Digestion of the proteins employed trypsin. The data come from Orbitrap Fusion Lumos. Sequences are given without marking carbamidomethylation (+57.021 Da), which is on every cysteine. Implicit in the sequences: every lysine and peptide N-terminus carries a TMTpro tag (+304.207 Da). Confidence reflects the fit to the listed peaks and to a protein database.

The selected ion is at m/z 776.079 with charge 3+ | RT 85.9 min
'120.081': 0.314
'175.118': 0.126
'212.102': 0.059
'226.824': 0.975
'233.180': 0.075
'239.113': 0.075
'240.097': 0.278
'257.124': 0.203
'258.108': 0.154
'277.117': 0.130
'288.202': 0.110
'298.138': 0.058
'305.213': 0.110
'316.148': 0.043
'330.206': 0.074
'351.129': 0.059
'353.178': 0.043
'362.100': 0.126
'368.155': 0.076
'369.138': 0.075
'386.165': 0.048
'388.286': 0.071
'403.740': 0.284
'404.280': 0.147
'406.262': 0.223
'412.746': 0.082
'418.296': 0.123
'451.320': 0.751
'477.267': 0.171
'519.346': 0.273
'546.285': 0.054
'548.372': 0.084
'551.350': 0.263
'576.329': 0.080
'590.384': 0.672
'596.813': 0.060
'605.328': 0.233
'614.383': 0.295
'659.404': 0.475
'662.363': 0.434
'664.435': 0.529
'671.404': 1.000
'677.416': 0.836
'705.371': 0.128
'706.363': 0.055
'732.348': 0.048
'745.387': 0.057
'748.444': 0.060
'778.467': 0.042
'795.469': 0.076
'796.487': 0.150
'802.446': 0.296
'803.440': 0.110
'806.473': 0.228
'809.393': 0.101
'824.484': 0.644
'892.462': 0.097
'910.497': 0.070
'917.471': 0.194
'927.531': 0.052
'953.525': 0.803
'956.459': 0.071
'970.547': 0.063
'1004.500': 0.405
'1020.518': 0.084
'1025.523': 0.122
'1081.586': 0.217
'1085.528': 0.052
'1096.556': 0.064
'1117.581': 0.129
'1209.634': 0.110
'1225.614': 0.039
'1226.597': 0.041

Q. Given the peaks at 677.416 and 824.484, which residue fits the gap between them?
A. A difference of 147.068 is observed; it matches phenylalanine (F), residue mass 147.068.

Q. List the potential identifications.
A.
1. TIASFQ[+0.9840]QQLSDMGYK, 99%

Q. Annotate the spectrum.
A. 120.081 -> Imm-F | 257.124 -> internal QQ | 258.108 -> internal Q[+0.9840]Q | 277.117 -> internal FQ[+0.9840] | 298.138 -> internal LSD-H2O | 305.213 -> tag ion | 316.148 -> internal LSD | 386.165 -> internal Q[+0.9840]QQ | 406.262 -> b1 | 451.320 -> y1 | 519.346 -> b2 | 590.384 -> b3 | 614.383 -> y2 | 659.404 -> b4-H2O | 671.404 -> y3 | 677.416 -> b4 | 796.487 -> a5 | 802.446 -> y4 | 806.473 -> b5-H2O | 824.484 -> b5 | 917.471 -> y5 | 953.525 -> b6 | 1004.500 -> y6 | 1081.586 -> b7 | 1117.581 -> y7 | 1209.634 -> b8

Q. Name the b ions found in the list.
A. b1, b2, b3, b4, b5, b6, b7 and b8.